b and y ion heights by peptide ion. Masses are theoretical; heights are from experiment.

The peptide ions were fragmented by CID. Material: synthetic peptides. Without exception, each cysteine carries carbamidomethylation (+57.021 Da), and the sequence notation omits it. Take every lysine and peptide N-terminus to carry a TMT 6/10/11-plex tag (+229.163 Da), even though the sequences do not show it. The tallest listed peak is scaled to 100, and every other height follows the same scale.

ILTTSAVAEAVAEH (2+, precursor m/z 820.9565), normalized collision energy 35
285.119 8 y2
343.254 13 b1
356.156 29 y3
455.225 14 y4
456.338 17 b2
526.262 18 y5
557.386 16 b3
655.305 9 y6
658.434 14 b4
726.342 18 y7
745.466 23 b5
896.447 5 y9
915.571 100 b7
983.479 6 y10
986.608 42 b8
1084.527 7 y11
1115.651 64 b9
1185.575 15 y12
1186.688 72 b10
1285.756 71 b11
1298.659 15 y13
1356.794 47 b12
1485.836 72 b13

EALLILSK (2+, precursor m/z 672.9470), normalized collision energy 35
359.213 34 b1
376.276 26 y1
430.250 46 b2
463.308 74 y2
543.334 87 b3
576.392 96 y3
656.418 100 b4
689.476 74 y4
769.502 83 b5
802.560 66 y5
882.586 43 b6
915.644 29 y6
969.618 13 b7
986.681 35 y7

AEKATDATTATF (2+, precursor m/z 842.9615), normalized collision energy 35
267.134 1 y2
301.207 5 b1
430.250 10 b2
537.813 100 b6 2+
540.266 1 y5
573.332 10 b7 2+
611.304 4 y6
623.856 21 b8 2+
628.340 2 y10 2+
674.380 46 b9 2+
692.862 2 y11 2+
709.898 75 b10 2+
726.330 2 y7
760.422 79 b11 2+
787.508 16 b3
827.378 10 y8
858.545 3 b4
898.415 4 y9
959.593 2 b5
1074.620 12 b6
1145.657 6 b7
1246.704 5 b8
1255.673 4 y10
1347.752 2 b9
1384.716 2 y11
1418.789 2 b10

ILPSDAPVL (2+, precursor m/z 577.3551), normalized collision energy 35
328.223 52 y3
343.254 2 b1
399.260 4 y4
456.338 11 b2
514.287 1 y5
640.423 2 b4
698.372 7 y7
755.450 5 b5
811.456 2 y8
826.487 100 b6
1022.608 4 b8

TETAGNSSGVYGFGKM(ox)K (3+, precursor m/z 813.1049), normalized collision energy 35
331.218 8 b1
376.276 18 y1
440.788 3 y3 2+
460.260 29 b2
469.299 7 y4 2+
523.311 5 y2
542.833 11 y5 2+
561.308 18 b3
571.344 14 y6 2+
632.345 23 b4
652.875 16 y7 2+
689.367 12 b5
702.410 7 y8 2+
730.920 5 y9 2+
774.436 8 y10 2+
803.410 25 b6
874.974 15 y12 2+
880.569 3 y3
890.442 10 b7
903.485 18 y13 2+
937.591 15 y4
939.003 14 y14 2+
958.002 59 b15 2+
977.474 8 b8
989.527 30 y15 2+
1031.519 12 b16 2+
1034.495 25 b9
1054.048 19 y16 2+
1084.659 7 y5
1133.564 51 b10
1141.680 100 y6
1296.627 12 b11
1304.744 10 y7
1353.648 8 b12
1500.717 3 b13
1557.738 3 b14